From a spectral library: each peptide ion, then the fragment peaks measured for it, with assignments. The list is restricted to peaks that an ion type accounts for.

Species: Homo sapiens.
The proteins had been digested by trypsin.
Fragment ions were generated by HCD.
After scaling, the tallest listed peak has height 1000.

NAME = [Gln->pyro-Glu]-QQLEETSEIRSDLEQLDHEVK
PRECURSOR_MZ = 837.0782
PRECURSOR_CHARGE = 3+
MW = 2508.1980
#Ion m/z	rel_int	annotation
110.072	245	H immonium
129.103	81	y1-H2O
130.087	40	y1-NH3
147.113	226	y1
212.103	164	a2
215.140	108	internal LE-CO
240.098	1000	b2
243.135	544	internal LE
246.182	106	y2
259.093	165	internal EE
267.110	58	internal HE
325.188	450	a3
336.155	53	b3-NH3
353.182	920	b3
372.178	249	internal LEE
482.226	298	b4
512.282	423	y4
627.311	76	y5
868.455	200	y7
949.977	257	y16(2+)
997.498	184	y8
1014.509	257	y17(2+)
1015.007	363	y17(2+) M+1
1079.025	150	y18(2+)
$$$$
Match probability: 0.99